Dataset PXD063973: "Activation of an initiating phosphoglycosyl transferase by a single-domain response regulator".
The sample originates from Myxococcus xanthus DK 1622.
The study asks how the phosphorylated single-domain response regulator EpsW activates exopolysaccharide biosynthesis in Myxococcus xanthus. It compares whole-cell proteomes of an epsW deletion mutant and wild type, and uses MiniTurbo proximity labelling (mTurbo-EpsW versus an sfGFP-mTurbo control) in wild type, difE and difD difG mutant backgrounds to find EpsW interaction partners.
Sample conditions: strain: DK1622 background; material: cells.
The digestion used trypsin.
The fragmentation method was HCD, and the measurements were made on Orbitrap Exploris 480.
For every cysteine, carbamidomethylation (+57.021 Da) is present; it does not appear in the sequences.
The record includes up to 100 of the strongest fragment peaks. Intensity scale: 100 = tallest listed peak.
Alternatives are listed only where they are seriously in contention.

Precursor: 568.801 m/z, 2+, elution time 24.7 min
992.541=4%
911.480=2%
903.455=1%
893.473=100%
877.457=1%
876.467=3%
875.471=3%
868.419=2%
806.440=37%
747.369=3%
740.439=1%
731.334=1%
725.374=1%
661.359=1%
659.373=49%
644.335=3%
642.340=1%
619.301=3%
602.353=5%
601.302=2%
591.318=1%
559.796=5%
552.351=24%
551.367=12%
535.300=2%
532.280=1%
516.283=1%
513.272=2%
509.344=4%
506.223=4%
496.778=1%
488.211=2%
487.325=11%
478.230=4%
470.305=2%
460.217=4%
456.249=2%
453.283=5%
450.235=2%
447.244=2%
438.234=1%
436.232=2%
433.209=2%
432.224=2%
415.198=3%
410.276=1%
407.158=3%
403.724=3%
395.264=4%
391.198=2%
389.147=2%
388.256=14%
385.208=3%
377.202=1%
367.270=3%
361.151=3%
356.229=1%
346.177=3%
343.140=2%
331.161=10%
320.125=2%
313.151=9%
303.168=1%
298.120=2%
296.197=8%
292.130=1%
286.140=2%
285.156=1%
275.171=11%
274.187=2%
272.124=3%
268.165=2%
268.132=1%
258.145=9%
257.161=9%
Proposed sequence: SGVSFGDVLQK
Certainty: moderate
Competing matches: SGVSFGDVIQK, very weak
Neutral mass: 1135.587 Da
Labelled peaks under the best match:
y(2)-18	257.161
y(2)-17	258.145
internal GDV	272.124
y(2)	275.171
internal SFG	292.130
a(4)	303.168
b(4)-18	313.151
internal FGD	320.125
b(4)	331.161
internal GDVL	385.208
y(3)	388.256
internal GVSF	391.198
y(7)(2+)	403.724
internal SFGD	407.158
y(8)-18(2+)	438.234
y(8)(2+)	447.244
a(5)	450.235
internal DVLQ	456.249
b(5)-18	460.217
b(5)	478.230
y(4)	487.325
y(9)(2+)	496.778
y(10)-18(2+)	516.283
precursor-18(2+)	559.796
y(5)	602.353
y(6)	659.373
b(8)-18	731.334
y(7)	806.440
y(8)-18	875.471
y(8)-18+i	876.467
y(8)	893.473
y(9)	992.541